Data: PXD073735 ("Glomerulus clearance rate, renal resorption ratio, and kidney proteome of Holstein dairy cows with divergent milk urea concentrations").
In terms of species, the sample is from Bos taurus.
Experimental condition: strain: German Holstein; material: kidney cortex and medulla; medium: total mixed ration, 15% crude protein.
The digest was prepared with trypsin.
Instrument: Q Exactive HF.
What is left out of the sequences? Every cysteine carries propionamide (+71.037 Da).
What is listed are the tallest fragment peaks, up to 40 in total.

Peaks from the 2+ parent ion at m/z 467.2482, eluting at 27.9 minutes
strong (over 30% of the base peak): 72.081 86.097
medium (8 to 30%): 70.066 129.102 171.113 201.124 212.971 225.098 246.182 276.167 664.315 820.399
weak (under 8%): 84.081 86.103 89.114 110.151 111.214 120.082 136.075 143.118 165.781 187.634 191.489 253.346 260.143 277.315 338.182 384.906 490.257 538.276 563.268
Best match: LGVTSDDVK
Chance of being right: 99%
Formula: C39H68N10O16; Theoretical neutral mass: 932.4815 Da; Explained intensity: 66%; From protein: Malate dehydrogenase, cytoplasmic (MDH1, Q3T145); Position in protein: 171-179; Precursor neutral mass: 932.482 Da
Assignments: 72.081 is immonium V, 84.081 is immonium K-NH3, 86.097 is immonium L/I, 129.102 is y1-H2O, 143.118 is a2, 171.113 is b2, 201.124 is internal-VT, 246.182 is y2, 563.268 is y5, 664.315 is y6, 820.399 is y8